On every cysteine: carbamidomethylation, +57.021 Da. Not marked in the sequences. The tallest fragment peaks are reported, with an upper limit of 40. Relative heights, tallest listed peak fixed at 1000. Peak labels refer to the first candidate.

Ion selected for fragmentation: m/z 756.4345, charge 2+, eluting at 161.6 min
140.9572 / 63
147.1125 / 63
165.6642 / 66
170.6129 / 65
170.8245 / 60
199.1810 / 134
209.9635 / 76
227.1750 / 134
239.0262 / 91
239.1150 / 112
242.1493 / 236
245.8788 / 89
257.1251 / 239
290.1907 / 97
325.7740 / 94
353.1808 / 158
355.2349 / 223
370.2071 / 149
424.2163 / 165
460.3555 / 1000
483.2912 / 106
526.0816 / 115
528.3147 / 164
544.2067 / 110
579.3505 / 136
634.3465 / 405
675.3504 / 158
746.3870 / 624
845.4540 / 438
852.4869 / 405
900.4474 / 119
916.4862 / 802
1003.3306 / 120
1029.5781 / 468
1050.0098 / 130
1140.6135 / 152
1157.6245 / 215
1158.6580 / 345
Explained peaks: 147.1125 -> y1 +K, 528.3147 -> y5, 675.3504 -> y6 +M(+15.99), 746.3870 -> y7 +A, 845.4540 -> y8 +V, 916.4862 -> y9 +A, 1029.5781 -> y10 +L, 1157.6245 -> y11 +Q, 227.1750 -> b2 +IL, 355.2349 -> b3 +Q, 483.2912 -> b4 +Q, 852.4869 -> y9-CH4SO, 1140.6135 -> y11-NH3, 579.3505 -> b5-NH3, 199.1810 -> a2, 242.1493 -> internal-LQ, 257.1251 -> internal-QQ, 370.2071 -> internal-LQQ
Rank 1: ILQQLAVAM(+15.99)GPNIK [99%]
PTMs: oxidation on M9
Precursor mass error: +0.2 ppm
Intensity explained: 58%
Backbone bonds with an ion: 9 of 13
Protein's organism: Homo sapiens
Stretches of unproven order: G10-I13

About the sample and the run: Taxonomy: Homo sapiens. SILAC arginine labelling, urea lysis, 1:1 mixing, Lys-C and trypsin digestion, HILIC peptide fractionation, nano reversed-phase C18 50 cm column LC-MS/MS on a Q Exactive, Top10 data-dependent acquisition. Sample conditions: strain: U2OS; material: whole cell lysate; method: SILAC (light vs heavy arginine), Q Exactive Top10 DDA. The spectra were recorded with HCD fragmentation.